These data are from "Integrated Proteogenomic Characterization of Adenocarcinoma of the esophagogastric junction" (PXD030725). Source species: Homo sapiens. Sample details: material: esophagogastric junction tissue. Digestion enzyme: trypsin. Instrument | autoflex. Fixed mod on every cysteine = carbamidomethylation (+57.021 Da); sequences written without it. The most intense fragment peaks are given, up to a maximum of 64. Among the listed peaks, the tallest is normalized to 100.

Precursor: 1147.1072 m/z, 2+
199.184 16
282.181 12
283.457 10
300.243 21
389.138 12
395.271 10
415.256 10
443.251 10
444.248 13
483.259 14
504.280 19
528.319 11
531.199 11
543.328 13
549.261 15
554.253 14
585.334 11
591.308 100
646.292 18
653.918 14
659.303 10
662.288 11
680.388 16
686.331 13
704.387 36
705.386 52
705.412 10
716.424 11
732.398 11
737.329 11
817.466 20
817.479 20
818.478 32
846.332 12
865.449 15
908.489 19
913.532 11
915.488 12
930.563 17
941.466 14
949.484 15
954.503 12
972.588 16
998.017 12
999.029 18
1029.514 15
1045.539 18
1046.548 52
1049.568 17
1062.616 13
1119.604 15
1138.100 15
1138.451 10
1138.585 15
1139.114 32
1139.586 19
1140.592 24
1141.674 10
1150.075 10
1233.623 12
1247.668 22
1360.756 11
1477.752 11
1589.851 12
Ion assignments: 504.280 is y4+, 591.308 is y5+ +S, 704.387 is y6+ +L, 817.479 is y7+ +L, 930.563 is y8+ +I, 1247.668 is y11+ +EGM, 1360.756 is y12+ +I, 705.386 is b6+, 1046.548 is b9+ +NNI, 1589.851 is b14+, 913.532 is y8-NH3+, 1045.539 is y18-NH3++, 282.181 is b3-H2O+, 395.271 is b4-H2O+, 1029.514 is b9-NH3+, 1138.100 is prec-H2O++, 1138.585 is prec-NH3++, 443.251 is internal SLLE
What it could be:
  VSLLEYNNIEGMILLSELSR (prob. 0.90)
Formula: C101H169N25O33S | Monoisotopic mass: 2292.2035 Da | Error: -1.6 ppm | Matched intensity: 40% | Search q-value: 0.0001 | Stretches of unproven order: V1-Y6, E10-M12, E17-R20